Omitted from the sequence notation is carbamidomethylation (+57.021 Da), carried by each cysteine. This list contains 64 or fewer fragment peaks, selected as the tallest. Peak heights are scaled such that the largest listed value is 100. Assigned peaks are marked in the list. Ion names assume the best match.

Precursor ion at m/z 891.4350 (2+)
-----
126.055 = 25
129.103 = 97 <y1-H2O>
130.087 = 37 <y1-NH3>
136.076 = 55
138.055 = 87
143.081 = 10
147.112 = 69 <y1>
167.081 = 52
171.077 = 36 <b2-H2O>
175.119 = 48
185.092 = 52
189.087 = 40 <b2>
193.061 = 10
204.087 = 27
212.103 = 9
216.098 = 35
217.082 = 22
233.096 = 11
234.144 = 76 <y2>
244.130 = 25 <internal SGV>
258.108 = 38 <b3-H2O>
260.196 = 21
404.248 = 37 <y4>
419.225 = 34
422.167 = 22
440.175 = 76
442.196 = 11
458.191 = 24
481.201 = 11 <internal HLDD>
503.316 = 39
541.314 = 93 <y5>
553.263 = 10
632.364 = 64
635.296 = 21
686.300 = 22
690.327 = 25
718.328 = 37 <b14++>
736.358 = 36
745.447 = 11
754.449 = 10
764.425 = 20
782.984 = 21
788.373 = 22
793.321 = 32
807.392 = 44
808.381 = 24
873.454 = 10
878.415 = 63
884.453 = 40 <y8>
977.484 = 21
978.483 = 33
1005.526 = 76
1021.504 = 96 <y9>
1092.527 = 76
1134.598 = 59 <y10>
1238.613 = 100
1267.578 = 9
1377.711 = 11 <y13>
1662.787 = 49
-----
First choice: STSESGVIHLDDHGISK
Probability: 99%
PTMs: none | Elemental formula: C74H120N22O29 | Calculated monoisotopic mass: 1780.8592 Da | Mass error: -2.1 ppm | Cleavages seen: 10 of 16 | Measured neutral mass: 1780.855 Da | Order taken from the database: S1-T2, S3-E4, S5-V7, L10-D12

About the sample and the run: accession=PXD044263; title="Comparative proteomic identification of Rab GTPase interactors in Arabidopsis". The origin of the sample is Arabidopsis thaliana. Conditions of this sample: strain: Col-0; material: roots; treatment: naphthyl acetic acid; dose: 5 µM; time: 3 days after treatment (17 days growth); medium: 0.3x Murashige and Skoog, 1% sucrose, liquid; extract: anti-GFP co-immunoprecipitation of crosslinked microsomes. The peptides result from digestion with trypsin. Measurements were performed with Q Exactive as the instrument.